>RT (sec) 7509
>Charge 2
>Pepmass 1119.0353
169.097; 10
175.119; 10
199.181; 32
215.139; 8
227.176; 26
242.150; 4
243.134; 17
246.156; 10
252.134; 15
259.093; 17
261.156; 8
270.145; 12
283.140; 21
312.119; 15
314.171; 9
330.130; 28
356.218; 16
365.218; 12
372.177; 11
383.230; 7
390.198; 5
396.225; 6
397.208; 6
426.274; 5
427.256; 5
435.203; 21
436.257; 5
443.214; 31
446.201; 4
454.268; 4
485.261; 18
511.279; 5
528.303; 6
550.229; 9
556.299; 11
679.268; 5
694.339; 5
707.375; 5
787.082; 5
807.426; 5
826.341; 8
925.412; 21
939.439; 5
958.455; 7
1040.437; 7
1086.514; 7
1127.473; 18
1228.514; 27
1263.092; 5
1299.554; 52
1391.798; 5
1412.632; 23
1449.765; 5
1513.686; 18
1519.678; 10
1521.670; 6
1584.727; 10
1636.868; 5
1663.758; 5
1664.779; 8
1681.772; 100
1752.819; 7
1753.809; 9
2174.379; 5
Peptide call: IIEEAPATIATSDVFEDMER
Confidence: 99%
Runners-up: nothing close
Calculated monoisotopic mass: 2236.0569 Da
Precursor mass error: -0.4 ppm
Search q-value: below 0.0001
Protein: acetyl-CoA carboxylase (acaca, A0A8C4HG19)
Location: 425-444
Measured neutral mass: 2236.056 Da
Order not shown by the fragments: M18-E19
Peaks accounted for:
y1	175.12
y3	435.20
y4	550.23
y5	679.27
y6	826.34
y7	925.41
y8	1040.44
y9	1127.47
y10	1228.51
y11	1299.55
y12	1412.63
y13	1513.69
y14	1584.73
y15	1681.77
y16	1752.82
b2	227.18
b3	356.22
b4	485.26
b5	556.30
y15-H2O	1663.76
b8-H2O	807.43
a2	199.18
a5	528.30
internal-AP	169.10
internal-TI	215.14
internal-IE	243.13
internal-PAT-H2O	252.13
internal-EE	259.09
internal-PAT	270.15
internal-EEA-H2O	312.12
internal-EEA	330.13
internal-IEE	372.18
internal-PATI	383.23
internal-IEEA	443.21
internal-PATIA	454.27
y16 M+1	1753.81

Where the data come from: Taxonomy: Dicentrarchus labrax. Experimental condition: material: liver; time: 85 days of feeding. Digestion enzyme: trypsin. The instrument used was Q Exactive.